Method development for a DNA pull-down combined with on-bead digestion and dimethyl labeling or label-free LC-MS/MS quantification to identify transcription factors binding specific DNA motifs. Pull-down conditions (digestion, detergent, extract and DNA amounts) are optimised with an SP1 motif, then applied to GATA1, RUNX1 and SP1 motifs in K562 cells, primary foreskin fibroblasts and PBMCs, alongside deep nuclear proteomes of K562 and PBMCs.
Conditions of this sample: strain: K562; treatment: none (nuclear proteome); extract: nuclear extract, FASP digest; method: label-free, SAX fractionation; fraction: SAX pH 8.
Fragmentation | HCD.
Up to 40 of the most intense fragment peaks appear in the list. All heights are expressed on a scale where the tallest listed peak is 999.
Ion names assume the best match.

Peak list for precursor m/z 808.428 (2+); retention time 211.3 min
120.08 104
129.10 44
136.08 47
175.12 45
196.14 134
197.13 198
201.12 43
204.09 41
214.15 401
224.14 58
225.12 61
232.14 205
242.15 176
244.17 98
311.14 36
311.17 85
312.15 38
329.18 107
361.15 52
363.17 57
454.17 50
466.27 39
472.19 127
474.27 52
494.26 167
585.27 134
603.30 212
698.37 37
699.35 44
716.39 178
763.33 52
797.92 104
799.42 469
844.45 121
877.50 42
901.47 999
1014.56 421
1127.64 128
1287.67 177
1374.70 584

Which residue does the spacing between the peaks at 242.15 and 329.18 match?
The gap equals 87.03 and corresponds to serine (S), which has a residue mass of 87.03.

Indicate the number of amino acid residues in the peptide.
The peptide has 14 residues.

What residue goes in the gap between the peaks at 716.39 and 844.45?
The gap comes to 128.06. The residue that fits is glutamine (Q), residue mass 128.06.

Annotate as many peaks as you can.
175.12 (y1), 201.12 (int IS), 214.15 (a2), 224.14 (b2-H2O), 225.12 (b2-NH3), 232.14 (y2), 242.15 (b2), 311.17 (b3-H2O), 312.15 (b3-NH3), 329.18 (b3), 472.19 (b4-NH3), 474.27 (y4), 585.27 (b5-NH3), 603.30 (y5), 716.39 (y6), 799.42 (precursor-H2O²⁺), 844.45 (y7), 901.47 (y8), 1014.56 (y9), 1127.64 (y10), 1287.67 (y11), 1374.70 (y12)

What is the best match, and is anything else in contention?
QISC(+57.02)LLGQIELEGR, 0.99

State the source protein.
DNA-directed RNA polymerase I subunit RPA1 (POLR1A, O95602), residues 911 to 924.

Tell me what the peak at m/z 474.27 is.
That's y4 at m/z 474.27, in other words the last 4 residues (LEGR), charge 1+.

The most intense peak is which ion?
At m/z 901.47: y8, corresponding to the last 8 residues (GQIELEGR), charge 1+.

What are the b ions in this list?
b2 and b3.